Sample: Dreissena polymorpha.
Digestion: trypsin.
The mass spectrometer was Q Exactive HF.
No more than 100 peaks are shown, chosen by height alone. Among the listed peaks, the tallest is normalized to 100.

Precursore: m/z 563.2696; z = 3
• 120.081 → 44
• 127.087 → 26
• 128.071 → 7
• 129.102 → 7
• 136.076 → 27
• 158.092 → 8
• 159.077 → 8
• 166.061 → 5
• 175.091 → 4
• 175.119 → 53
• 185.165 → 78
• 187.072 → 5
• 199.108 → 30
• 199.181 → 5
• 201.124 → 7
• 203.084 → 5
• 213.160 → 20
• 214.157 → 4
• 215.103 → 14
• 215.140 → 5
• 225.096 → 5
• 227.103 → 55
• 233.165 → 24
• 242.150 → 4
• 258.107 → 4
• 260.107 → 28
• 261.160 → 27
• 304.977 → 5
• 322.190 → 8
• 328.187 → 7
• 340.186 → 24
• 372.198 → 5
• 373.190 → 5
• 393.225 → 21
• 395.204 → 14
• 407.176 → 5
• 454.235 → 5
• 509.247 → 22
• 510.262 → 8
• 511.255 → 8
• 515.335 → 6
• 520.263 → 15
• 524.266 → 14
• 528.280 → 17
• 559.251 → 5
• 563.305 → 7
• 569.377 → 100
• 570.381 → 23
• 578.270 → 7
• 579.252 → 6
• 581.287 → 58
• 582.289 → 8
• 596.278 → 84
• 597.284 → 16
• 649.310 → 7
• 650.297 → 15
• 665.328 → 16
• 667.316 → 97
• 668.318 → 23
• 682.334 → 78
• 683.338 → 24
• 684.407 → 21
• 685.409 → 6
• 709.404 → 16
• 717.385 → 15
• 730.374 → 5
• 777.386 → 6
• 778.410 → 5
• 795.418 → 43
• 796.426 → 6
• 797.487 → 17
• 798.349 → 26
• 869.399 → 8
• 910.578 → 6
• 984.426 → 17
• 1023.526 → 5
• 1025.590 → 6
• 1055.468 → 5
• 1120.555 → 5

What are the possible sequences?
LFMQIADAMASNGYR
ID confidence: 99%

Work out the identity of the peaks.
120.081 immonium F; 136.076 immonium Y; 158.092 y1-NH3+; 175.119 y1+; 233.165 a2+; 258.107 internal ADA; 261.160 b2+; 373.190 internal MQI; 395.204 y3+; 407.176 internal FMQ; 509.247 y4+; 520.263 b4+; 578.270 y5-H2O+; 579.252 y5-NH3+; 596.278 y5+; 597.284 y5+ isotope; 649.310 y6-H2O+; 650.297 y6-NH3+; 667.316 y6+; 668.318 y6+ isotope; 798.349 y7+; 869.399 y8+; 984.426 y9+; 1055.468 y10+

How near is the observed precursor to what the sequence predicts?
Using the theoretical m/z of 563.2692, one obtains an error of +0.7 ppm.

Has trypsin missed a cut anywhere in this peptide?
No missed cleavages.

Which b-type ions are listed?
b2 and b4.

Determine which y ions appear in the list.
y1, y3, y4, y5, y6, y7, y8, y9 and y10.